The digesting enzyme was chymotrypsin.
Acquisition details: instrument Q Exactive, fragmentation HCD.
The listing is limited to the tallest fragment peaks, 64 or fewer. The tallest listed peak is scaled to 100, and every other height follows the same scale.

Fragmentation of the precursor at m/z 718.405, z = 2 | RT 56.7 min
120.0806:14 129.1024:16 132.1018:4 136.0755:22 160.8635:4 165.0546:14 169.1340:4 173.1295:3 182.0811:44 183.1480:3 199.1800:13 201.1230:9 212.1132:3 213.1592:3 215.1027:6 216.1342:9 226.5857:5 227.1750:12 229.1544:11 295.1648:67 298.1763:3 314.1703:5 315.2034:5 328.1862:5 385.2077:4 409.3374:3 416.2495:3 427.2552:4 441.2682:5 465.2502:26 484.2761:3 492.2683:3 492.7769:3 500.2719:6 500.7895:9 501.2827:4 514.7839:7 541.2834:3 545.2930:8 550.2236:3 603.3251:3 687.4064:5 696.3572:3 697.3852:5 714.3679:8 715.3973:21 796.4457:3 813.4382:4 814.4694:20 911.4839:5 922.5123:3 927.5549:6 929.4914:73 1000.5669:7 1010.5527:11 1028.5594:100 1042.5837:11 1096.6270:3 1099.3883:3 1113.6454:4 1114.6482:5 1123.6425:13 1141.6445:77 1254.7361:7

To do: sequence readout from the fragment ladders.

The precursor sits at m/z 718.405 with charge 2+, so the neutral mass is 1434.795 Da.

The b-ion series, read from the N-terminus, with a start of 1.007 (one proton):
b2 216.1342: +215.1269 = a gap consistent with K + S
b3 315.2034: +99.0692 = V
b4 416.2495: +101.0461 = T
b5 545.2930: +129.0435 = E
b7 715.3973: +170.1043 = a gap consistent with A + V, or G + L/I
b8 814.4694: +99.0721 = V
b9 929.4914: +115.0220 = D
b10 1028.5594: +99.0680 = V
b11 1141.6445: +113.0851 = L/I
b12 1254.7361: +113.0916 = L/I
Remaining mass between the last b ion and MH+ - H2O: 163.06 = Y

Result: (215.1269 Da)VTE(170.1043 Da)VDVLLY, incomplete where a mass is shown. Mass does not tell L from I, so L stands for either.

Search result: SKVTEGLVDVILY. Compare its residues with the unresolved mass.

215.1269 Da is SK, whose residues add up to 215.127.
170.1043 Da is GL, whose residues add up to 170.106.
The peptide's calculated mass is 1434.797 Da.

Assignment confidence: 0.99
Peak assignments:
ion	m/z
immonium Y	136.0755
VT-CO internal	173.1295
y1	182.0811
IL-CO internal	199.1800
VT internal	201.1230
LV internal	213.1592
VD internal	215.1027
b2	216.1342
IL internal	227.1750
y2	295.1648
b3-NH3	298.1763
VDV internal	314.1703
b3	315.2034
LVD internal	328.1862
GLVD internal	385.2077
b4	416.2495
LVDV internal	427.2552
DVIL internal	441.2682
b9^2	465.2502
b10^2	514.7839
b5	545.2930
a7	687.4064
b7-H2O	697.3852
b7	715.3973
b8	814.4694
b9-H2O	911.4839
b9	929.4914
a10	1000.5669
b10-H2O	1010.5527
b10	1028.5594
a11	1113.6454
a11+i	1114.6482
b11-H2O	1123.6425
b11	1141.6445
b12	1254.7361